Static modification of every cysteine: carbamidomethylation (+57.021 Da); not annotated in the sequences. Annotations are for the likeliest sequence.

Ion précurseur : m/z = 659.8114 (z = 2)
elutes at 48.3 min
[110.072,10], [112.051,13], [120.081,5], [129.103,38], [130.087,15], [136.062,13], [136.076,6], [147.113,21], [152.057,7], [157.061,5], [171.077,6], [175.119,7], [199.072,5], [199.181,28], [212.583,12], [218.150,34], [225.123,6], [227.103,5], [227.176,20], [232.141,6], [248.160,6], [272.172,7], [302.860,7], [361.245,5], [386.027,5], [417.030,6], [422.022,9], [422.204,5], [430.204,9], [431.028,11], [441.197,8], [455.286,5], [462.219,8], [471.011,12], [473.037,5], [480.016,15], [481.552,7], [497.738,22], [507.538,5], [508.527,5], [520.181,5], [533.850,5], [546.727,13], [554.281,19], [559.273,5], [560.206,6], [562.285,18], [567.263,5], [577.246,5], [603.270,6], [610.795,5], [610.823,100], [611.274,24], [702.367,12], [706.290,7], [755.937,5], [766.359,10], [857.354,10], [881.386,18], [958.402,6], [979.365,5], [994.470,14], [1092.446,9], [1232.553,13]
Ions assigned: imm H = 110.07, y1+ = 175.12, a2+ = 199.18, b2+ = 227.18, y2+ = 232.14, y4-H3PO4+ = 430.20, y8-H3PO4++ = 441.20, b4+ = 455.29, y9-H3PO4++ = 497.74, y9++ = 546.73, y10-H3PO4++ = 554.28, y5-H3PO4+ = 567.26, y10++ = 603.27, p-H3PO4++ = 610.82, y7-H3PO4+ = 766.36, y8-H3PO4+ = 881.39, y8+ = 979.37, y9-H3PO4+ = 994.47, y9+ = 1092.45
Peptide matches:
- ILLDAQHES[Phospho]GR | 99%
Mods: phosphorylation on S9 | Monoisotopic mass: 1317.6078 Da | Precursor error: +0.3 ppm | Bond coverage: 6 of 10 | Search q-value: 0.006 | Organism: Homo sapiens | Order not fixed by the main ion series: A5-S9

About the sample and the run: The origin of the sample is Homo sapiens. Conditions of this sample: material: brain tissue, entorhinal cortex; clinical group: Alzheimer's disease (Braak stage III-IV); extract: Fe(III)-IMAC phosphopeptide enrichment. The proteins had been digested by trypsin. Spectra were recorded on Q Exactive HF using HCD fragmentation.